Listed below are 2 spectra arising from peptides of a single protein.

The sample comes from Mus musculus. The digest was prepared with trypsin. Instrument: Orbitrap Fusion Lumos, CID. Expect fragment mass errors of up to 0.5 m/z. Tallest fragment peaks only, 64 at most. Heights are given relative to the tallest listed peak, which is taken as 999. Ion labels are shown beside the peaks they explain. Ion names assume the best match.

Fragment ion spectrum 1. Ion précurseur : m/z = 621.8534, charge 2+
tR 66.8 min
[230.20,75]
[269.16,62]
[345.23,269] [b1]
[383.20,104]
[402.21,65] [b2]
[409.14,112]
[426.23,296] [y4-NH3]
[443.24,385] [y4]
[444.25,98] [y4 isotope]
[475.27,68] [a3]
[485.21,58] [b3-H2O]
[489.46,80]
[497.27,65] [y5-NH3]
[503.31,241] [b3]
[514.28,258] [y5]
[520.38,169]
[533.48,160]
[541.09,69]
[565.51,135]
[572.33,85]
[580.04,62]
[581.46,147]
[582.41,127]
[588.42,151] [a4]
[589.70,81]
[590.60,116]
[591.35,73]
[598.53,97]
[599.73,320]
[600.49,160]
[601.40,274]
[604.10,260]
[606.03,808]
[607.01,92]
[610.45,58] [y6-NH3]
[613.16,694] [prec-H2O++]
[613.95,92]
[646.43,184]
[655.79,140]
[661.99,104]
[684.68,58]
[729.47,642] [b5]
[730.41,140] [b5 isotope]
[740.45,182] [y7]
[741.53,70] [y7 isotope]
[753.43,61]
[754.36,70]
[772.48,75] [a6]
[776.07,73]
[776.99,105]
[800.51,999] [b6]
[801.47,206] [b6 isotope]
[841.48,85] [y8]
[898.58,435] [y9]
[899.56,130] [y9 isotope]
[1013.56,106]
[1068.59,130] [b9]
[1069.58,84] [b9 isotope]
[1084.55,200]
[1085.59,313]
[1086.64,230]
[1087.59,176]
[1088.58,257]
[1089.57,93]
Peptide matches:
1. [+229.1629]-DGTLLAPGNR 99%

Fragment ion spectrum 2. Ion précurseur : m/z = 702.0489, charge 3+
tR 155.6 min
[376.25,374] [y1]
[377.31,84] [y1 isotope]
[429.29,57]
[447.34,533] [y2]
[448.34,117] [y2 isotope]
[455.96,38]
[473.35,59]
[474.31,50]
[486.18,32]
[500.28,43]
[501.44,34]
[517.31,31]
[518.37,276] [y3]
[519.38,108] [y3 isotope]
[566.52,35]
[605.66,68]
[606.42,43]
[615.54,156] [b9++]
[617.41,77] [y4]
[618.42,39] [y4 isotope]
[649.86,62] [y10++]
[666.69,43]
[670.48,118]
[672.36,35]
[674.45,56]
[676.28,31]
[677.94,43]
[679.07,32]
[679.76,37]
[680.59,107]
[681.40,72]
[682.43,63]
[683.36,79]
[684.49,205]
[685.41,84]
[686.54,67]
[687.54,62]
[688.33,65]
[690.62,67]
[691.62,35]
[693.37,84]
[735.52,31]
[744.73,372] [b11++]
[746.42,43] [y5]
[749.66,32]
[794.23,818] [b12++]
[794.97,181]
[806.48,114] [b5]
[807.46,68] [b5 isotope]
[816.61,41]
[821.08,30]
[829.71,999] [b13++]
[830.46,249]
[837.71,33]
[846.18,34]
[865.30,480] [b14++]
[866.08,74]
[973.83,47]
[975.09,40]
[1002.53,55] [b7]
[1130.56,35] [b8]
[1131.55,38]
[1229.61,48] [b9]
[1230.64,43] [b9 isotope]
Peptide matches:
1. [+229.1629]-EGQDFPVQVEEVAAK[+229.1629] 99%

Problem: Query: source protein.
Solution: Obscurin (Obscn, A2AAJ9).